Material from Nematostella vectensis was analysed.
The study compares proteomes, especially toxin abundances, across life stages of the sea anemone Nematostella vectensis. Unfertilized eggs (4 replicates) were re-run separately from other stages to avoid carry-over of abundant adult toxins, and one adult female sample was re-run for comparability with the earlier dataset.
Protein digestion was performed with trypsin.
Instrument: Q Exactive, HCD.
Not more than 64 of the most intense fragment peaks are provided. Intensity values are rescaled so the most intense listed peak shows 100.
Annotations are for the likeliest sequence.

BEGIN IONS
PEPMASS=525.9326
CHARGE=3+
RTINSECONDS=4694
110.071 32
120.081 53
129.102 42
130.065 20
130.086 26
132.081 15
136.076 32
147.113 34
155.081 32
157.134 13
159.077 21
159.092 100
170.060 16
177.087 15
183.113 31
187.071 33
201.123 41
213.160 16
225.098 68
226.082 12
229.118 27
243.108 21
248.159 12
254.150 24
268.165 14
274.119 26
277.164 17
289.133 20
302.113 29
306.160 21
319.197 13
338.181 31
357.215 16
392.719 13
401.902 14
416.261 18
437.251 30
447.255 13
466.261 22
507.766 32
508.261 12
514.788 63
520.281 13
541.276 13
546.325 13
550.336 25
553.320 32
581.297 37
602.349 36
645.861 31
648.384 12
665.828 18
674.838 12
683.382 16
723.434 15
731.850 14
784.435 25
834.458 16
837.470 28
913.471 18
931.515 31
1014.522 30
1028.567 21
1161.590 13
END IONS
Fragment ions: 147.113 y1; 248.159 y2; 319.197 y3; 447.255 y4; 546.325 y5; 683.382 y6; 784.435 y7; 392.719 y7^2+; 913.471 y8; 1014.522 y9; 507.766 y9^2+; 1161.590 y10; 581.297 y10^2+; 731.850 y12^2+; 229.118 b2; 129.102 y1-H2O; 130.086 y1-NH3; 665.828 y11-NH3^2+; 201.123 a2; 338.181 internal THV; 110.071 imm(H); 120.081 imm(F); 159.092 imm(W)
Best candidate: LDWFTETHVQATK, 99%
PTMs: none; Theoretical neutral mass: 1574.7729 Da; Explained intensity: 41%; Cleavages seen: 12 of 12; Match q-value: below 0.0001; From protein: Mannosylglycerate hydrolase MGH1-like glycoside hydrolase domain-containing protein (NEMVEDRAFT_v1g208515, A7S8Q7); Protein positions: 705-717; Species: Nematostella vectensis; Neutral mass: 1574.776 Da; Order not shown by the fragments: none